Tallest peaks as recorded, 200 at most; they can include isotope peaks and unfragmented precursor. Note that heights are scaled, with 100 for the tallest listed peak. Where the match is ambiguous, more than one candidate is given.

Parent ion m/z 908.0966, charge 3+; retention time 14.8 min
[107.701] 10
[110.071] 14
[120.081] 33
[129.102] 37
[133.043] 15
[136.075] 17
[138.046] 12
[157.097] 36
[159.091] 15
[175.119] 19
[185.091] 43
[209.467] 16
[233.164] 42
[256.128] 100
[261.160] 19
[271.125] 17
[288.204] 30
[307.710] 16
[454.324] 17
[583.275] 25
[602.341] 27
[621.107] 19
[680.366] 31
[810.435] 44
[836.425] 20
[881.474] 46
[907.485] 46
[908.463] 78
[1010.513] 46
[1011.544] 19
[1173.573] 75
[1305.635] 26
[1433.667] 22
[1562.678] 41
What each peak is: b3 at 256.128 | y9 at 1173.573 | y7 at 881.474 | y8 at 1010.513 | y6 at 810.435 | b2 at 185.091 | y12 at 1562.678 | a2 at 157.097 | imm(F) at 120.081 | y4 at 602.341 | y11 at 1433.667 | y1 at 175.119 | imm(Y) at 136.075 | imm(W) at 159.091 | imm(H) at 110.071
Peptide candidates:
1) SPAINLM[Oxidation]GFNVEEMYEAHAWIQR (90%)
Molecular formula: C121H180N32O36S2
Monoisotopic mass: 2721.2679 Da
Neutral mass: 2721.268 Da
Stretches of unproven order: S1-P2, I4-V11, E13-M14, H18-A19, W20-Q22

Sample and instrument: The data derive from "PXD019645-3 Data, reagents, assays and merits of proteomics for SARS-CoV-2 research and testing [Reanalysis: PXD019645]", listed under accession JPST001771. Enzyme: trypsin. The mass spectrometer was Orbitrap Fusion Lumos.